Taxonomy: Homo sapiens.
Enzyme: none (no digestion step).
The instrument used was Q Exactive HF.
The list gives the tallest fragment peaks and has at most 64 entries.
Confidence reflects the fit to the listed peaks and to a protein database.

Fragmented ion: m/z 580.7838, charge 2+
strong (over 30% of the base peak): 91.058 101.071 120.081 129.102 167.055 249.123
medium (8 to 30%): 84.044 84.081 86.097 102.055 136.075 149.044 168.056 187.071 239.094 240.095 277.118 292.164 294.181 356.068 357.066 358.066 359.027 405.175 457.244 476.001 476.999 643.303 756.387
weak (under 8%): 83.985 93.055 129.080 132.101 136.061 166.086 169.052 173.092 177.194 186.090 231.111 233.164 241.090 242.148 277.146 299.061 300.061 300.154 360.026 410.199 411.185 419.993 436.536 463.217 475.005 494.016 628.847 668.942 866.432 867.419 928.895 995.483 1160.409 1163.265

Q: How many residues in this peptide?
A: 9 residues in total.

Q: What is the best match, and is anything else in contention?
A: FEQLGEYKF (very strong, 99%)

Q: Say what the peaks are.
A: 84.044 = imm. E-H2O; 84.081 = imm. K-NH3; 86.097 = imm. L/I; 101.071 = imm. Q; 102.055 = imm. E; 120.081 = imm. F; 136.075 = imm. Y; 166.086 = y1; 249.123 = a2; 277.118 = b2; 294.181 = y2; 300.154 = int. LGE; 405.175 = b3; 457.244 = y3; 463.217 = int. LGEY; 643.303 = y5; 756.387 = y6; 866.432 = y7-H2O; 867.419 = y7-NH3; 995.483 = b8